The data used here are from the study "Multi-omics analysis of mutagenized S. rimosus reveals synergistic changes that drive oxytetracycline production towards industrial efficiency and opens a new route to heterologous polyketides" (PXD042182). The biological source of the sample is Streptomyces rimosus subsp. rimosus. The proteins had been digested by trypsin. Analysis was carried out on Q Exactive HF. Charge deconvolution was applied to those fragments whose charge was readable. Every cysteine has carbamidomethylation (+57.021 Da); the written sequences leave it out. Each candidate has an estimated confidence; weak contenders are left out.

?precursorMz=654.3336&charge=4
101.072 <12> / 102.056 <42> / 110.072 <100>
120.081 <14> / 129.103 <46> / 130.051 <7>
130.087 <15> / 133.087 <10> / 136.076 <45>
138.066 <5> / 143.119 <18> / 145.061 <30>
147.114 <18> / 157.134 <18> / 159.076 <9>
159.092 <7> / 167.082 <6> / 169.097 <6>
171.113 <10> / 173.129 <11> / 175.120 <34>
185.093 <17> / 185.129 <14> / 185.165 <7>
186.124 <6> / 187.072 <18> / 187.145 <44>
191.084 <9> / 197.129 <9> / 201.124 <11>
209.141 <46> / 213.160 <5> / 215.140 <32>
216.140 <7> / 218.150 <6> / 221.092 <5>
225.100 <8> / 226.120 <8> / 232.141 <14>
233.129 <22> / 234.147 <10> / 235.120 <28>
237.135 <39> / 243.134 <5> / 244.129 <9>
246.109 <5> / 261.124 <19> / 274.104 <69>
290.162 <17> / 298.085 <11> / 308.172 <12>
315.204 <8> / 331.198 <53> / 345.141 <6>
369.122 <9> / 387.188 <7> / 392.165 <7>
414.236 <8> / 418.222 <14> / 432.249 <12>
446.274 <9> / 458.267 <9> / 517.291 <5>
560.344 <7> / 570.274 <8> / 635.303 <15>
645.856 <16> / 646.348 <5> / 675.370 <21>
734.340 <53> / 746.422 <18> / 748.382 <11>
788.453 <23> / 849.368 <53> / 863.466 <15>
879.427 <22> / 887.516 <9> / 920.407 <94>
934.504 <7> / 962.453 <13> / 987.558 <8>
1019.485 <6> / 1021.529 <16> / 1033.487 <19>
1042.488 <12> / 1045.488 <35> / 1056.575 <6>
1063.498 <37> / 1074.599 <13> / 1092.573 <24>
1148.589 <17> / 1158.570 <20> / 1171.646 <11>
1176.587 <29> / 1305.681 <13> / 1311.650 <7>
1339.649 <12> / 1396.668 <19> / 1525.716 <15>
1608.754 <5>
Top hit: HVAPTFHGDTLYGETTVLDKTPSK - 0.99
Mods: none; Formula: C117H180N30O38; Calculated mass: 2613.3075 Da; Mass error: -0.8 ppm; Backbone bonds with an ion: 16 of 23; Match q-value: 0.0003; Source protein: Bifunctional protein PaaZ (paaZ, A0ABY3YW07); Neutral mass: 2613.305 Da; Order not fixed by the main ion series: H1-V2, P4-D9
Ion assignments: 110.072 -> immonium H; 274.104 -> int. GDT; 331.198 -> y3; 209.141 -> a2; 129.103 -> y1-H2O; 136.076 -> immonium Y; 102.056 -> immonium E; 237.135 -> b2; 1063.498 -> b10; 1045.488 -> b10-H2O; 1176.587 -> b11; 788.453 -> y7; 675.370 -> y6; 1158.570 -> b11-H2O; 1396.668 -> b13; 147.114 -> y1; 1148.589 -> a11; 290.162 -> b3-H2O; 130.087 -> y1-NH3; 1525.716 -> b14; 120.081 -> immonium F; 962.453 -> b9; 1339.649 -> b12; 308.172 -> b3; 432.249 -> y4; 234.147 -> y2; 887.516 -> y8; 414.236 -> y4-H2O; 1311.650 -> a12; 560.344 -> y5; 387.188 -> int. GDTL; 1608.754 -> b15-H2O